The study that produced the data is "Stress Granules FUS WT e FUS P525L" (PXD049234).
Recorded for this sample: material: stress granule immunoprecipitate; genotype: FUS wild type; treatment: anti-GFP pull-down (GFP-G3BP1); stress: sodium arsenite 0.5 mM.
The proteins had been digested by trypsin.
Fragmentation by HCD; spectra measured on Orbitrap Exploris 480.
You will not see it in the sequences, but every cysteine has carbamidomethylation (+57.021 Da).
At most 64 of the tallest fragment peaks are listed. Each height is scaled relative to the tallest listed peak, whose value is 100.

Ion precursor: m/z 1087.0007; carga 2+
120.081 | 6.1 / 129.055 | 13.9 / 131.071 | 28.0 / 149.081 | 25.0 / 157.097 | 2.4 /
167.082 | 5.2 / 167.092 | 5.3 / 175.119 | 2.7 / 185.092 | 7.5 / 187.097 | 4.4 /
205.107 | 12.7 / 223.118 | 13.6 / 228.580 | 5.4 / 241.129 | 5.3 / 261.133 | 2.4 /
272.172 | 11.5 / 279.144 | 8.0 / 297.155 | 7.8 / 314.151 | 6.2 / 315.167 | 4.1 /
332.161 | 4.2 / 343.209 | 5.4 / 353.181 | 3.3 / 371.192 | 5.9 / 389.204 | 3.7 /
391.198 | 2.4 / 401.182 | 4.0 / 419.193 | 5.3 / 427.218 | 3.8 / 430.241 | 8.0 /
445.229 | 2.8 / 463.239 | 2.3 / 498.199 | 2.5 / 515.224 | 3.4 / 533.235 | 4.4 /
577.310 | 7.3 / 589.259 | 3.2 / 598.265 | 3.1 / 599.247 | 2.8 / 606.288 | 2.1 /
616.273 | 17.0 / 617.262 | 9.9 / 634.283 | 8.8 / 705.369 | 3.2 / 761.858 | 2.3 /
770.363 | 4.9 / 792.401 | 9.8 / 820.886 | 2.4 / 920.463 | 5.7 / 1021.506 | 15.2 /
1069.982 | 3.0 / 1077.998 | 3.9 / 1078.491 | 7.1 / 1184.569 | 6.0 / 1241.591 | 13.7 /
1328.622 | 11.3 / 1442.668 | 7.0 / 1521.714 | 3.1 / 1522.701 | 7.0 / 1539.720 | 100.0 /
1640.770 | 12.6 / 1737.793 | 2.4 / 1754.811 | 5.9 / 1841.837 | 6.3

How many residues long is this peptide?
The peptide is 20 residues long.

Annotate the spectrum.
175.119 y_1 +R | 272.172 y_2 +P | 343.209 y_3 +A | 430.241 y_4 +S | 577.310 y_5 +F | 705.369 y_6 +Q | 792.401 y_7 +S | 920.463 y_8 +Q | 1021.506 y_9 +T | 1184.569 y_10 +Y | 1241.591 y_11 +G | 1328.622 y_12 +S | 1442.668 y_13 +N | 1539.720 y_14 +P | 770.363 y_14++ | 1640.770 y_15 +T | 820.886 y_15++ | 1754.811 y_16 +N | 1841.837 y_17 +S | 185.092 b_2 +PS | 332.161 b_3 +F | 419.193 b_4 +S | 533.235 b_5 +N | 634.283 b_6 +T | 1521.714 y_14-H2O | 1522.701 y_14-NH3 | 1737.793 y_16-NH3 | 167.082 b_2-H2O | 314.151 b_3-H2O | 401.182 b_4-H2O | 515.224 b_5-H2O | 616.273 b_6-H2O | 617.262 b_6-NH3 | 157.097 a_2 | 391.198 a_4 | 606.288 a_6 | 1077.998 precursor-H2O++ | 1078.491 precursor-NH3++ | 120.081 F immonium

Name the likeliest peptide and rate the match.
{"PSFSNTPNSGYTQSQFSAPR": "very strong, 99%"}